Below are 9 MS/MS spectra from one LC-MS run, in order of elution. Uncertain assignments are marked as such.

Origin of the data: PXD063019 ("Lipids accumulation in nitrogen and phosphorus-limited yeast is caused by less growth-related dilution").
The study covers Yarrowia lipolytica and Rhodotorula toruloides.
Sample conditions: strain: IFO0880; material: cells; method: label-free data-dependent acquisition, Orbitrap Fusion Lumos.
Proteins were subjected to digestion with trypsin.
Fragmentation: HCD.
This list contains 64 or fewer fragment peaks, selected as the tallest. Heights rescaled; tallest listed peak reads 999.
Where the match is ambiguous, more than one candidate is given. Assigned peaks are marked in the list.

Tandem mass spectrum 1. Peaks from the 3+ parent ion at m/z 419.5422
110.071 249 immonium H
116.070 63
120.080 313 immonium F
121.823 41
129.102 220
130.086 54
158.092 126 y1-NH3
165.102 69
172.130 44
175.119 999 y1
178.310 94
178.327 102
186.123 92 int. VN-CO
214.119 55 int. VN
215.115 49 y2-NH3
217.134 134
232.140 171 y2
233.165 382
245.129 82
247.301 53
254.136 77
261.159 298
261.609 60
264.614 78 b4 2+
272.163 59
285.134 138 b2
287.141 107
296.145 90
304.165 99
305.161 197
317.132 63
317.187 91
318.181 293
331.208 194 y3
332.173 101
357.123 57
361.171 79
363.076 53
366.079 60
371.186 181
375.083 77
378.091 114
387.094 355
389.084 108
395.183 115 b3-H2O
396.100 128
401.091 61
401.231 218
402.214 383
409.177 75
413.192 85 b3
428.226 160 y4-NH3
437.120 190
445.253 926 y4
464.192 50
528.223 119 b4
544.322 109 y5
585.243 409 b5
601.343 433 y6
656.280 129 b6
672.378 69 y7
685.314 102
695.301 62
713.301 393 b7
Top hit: HFQN(+0.98)GAGVNVGR (confidence 0.98)
Formula: C53H81N19O17
Calculated mass: 1255.6058 Da
Cleavages seen: 10 of 11
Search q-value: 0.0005
Neutral mass: 1255.605 Da
Residues the ladder does not order: H1-F2

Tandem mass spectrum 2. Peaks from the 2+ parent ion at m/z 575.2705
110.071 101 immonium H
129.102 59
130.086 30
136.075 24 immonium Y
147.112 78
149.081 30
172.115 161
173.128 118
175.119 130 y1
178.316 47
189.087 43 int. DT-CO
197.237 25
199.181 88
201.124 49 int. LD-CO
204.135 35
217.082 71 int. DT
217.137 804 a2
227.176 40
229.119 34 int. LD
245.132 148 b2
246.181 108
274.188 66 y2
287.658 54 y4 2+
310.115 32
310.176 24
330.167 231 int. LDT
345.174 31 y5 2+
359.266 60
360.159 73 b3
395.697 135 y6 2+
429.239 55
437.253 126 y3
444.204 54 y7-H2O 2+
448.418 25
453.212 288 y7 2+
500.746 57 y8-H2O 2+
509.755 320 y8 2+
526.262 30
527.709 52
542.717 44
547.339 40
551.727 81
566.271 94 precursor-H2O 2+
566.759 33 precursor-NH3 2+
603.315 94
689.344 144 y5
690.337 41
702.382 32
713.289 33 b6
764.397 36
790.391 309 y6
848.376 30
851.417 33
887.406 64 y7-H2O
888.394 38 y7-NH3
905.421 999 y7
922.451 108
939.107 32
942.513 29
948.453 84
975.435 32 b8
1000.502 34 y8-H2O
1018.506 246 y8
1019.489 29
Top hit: MLDTDHYVR (confidence 0.99)
Formula: C49H76N14O16S
Calculated mass: 1148.5284 Da
Cleavages seen: 8 of 8
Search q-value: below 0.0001
Neutral mass: 1148.526 Da
Residues the ladder does not order: none

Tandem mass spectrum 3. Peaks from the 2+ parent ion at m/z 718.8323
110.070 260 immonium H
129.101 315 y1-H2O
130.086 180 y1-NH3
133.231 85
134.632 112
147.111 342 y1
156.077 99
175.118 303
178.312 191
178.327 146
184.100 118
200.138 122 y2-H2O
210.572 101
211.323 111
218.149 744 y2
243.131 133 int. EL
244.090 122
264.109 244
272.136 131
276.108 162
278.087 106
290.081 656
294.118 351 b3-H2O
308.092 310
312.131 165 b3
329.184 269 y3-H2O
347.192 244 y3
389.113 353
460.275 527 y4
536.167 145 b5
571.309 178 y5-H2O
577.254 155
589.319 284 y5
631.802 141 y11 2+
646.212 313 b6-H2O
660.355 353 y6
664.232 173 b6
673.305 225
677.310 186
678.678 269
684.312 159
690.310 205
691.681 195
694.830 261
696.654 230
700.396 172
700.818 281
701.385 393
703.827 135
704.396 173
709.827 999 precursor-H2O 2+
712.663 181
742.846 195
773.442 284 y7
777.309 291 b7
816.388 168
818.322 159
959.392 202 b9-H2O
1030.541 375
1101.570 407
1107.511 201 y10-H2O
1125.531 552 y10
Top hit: SSHAEQIAELEAK, carrying an aluminium ion in place of three protons (+23.958 Da) at an undetermined site (confidence 0.90)
Neutral mass: 1435.650 Da

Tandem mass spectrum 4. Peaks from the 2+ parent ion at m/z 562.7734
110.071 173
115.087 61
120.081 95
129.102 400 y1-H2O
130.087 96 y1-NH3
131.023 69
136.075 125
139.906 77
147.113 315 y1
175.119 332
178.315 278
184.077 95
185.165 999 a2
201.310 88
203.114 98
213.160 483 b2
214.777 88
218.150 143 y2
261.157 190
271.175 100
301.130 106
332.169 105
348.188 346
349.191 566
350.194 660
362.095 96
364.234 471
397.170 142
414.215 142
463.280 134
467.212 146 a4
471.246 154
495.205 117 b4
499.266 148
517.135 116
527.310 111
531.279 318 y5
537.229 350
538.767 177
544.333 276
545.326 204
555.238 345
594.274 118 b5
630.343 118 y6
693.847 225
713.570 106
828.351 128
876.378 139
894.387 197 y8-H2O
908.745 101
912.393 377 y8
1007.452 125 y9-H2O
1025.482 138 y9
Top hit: VLEEVPSEAK + an aluminium ion in place of three protons (+23.958 Da) (site open) (confidence 0.90)
From protein: 30S ribosomal protein S10 (FGENESH: predicted gene_9.434, A0A0K3CKL1)
Neutral mass: 1123.532 Da

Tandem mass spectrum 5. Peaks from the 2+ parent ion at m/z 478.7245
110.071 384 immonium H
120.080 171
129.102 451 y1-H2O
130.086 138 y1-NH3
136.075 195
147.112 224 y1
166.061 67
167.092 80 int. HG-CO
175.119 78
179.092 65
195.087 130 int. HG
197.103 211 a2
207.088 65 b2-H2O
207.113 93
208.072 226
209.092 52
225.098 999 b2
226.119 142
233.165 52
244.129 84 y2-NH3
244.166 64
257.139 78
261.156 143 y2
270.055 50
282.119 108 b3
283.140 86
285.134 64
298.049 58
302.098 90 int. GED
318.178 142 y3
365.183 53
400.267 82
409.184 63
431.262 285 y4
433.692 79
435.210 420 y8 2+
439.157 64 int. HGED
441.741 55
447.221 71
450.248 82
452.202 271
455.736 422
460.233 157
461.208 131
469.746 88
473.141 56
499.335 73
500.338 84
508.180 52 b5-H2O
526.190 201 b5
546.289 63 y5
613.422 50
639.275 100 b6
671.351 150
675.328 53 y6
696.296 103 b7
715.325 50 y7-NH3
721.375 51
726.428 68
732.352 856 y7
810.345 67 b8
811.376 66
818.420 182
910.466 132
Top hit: SHGEDLGNK (confidence 0.99)
Formula: C38H61N13O16
Calculated mass: 955.4359 Da
Cleavages seen: 8 of 8
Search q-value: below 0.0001
Neutral mass: 955.434 Da
Residues the ladder does not order: none

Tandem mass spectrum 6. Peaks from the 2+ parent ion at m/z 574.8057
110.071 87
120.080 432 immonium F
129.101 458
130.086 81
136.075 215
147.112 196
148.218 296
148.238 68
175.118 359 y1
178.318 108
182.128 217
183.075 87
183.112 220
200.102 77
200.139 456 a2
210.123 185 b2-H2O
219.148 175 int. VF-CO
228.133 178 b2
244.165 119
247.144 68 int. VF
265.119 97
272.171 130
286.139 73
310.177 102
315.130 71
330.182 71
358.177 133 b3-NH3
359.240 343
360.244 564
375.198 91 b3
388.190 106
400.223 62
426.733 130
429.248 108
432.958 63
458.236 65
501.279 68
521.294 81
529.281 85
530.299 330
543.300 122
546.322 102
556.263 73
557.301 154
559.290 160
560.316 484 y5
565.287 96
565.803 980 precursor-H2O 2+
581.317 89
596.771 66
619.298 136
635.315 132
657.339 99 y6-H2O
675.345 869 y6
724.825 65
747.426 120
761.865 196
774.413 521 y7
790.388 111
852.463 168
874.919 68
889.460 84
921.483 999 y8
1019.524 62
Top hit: QVFVDGQSLR (confidence 0.99)
Formula: C50H81N15O16
Calculated mass: 1147.5986 Da
Cleavages seen: 5 of 9
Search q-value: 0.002
Neutral mass: 1147.597 Da
Residues the ladder does not order: Q1-V2, G6-L9

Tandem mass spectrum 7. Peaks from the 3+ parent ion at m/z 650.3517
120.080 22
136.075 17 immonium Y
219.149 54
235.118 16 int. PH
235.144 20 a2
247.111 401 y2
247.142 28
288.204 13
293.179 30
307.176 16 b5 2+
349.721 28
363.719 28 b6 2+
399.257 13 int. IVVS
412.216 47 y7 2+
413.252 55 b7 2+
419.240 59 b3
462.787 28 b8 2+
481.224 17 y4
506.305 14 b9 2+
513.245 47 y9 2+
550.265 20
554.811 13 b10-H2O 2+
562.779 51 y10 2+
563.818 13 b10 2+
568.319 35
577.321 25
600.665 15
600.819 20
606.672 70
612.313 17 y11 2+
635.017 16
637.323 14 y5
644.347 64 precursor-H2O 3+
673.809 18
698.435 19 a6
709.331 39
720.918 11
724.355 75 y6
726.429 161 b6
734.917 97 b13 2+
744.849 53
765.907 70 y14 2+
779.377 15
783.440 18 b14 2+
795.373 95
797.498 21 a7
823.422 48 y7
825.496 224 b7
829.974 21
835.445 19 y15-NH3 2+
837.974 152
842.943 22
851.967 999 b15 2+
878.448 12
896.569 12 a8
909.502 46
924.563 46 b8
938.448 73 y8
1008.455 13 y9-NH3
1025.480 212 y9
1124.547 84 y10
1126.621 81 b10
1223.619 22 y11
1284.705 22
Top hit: YVRPPIVVSDVSRPHPM (confidence 0.99)
Formula: C88H141N25O23S
Calculated mass: 1948.0353 Da
Cleavages seen: 12 of 16
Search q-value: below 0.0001
Neutral mass: 1948.033 Da
Residues the ladder does not order: Y1-R3, P16-M17

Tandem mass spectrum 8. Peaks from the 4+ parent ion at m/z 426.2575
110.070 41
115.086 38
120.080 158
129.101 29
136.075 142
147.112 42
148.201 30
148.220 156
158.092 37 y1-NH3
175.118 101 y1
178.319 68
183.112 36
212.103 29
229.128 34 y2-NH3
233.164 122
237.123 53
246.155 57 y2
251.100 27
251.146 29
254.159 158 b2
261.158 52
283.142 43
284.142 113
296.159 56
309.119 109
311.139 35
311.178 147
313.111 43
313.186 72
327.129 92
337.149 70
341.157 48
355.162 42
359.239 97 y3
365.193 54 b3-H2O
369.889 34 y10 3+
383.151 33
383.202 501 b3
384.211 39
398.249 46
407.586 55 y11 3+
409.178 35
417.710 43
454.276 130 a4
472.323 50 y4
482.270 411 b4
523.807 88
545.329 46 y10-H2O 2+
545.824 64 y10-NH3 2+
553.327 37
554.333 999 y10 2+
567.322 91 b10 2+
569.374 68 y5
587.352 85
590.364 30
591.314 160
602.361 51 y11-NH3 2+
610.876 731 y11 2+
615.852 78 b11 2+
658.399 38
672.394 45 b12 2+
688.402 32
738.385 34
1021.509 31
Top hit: RPEVLGT(-18.01)LREPLLAR (confidence 0.55); or RPEVLGTLRE(-18.01)PLLAR (confidence 0.30); or anything else (confidence 0.15)
Same sequence; the site is what is uncertain.
From protein: Chalcone-flavanone isomerase-domain containing protein (FGENESH: predicted gene_9.221, A0A0K3CH23)
Neutral mass: 1701.001 Da

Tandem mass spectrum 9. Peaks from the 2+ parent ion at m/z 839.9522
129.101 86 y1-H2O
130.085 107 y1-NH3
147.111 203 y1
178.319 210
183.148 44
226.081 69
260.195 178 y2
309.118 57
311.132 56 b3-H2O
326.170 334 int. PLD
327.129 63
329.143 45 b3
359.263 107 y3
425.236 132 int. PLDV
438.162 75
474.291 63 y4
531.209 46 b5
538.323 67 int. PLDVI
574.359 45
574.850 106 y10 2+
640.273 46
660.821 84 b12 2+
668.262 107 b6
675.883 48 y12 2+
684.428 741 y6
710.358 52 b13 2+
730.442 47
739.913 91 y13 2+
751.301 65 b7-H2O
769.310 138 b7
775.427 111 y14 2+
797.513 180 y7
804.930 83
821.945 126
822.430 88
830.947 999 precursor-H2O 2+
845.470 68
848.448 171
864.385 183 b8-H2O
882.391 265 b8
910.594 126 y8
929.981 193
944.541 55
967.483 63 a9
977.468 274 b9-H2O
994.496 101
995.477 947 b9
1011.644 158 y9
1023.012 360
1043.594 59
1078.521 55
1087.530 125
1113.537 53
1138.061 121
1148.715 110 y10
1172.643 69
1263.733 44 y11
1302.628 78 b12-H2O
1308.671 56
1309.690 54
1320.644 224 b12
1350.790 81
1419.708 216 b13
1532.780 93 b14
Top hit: EAQSDHTLIPLDVIK (confidence 0.99)
Formula: C74H123N19O25
Calculated mass: 1677.8938 Da
Cleavages seen: 13 of 14
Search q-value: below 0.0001
Neutral mass: 1677.890 Da
Residues the ladder does not order: P10-L11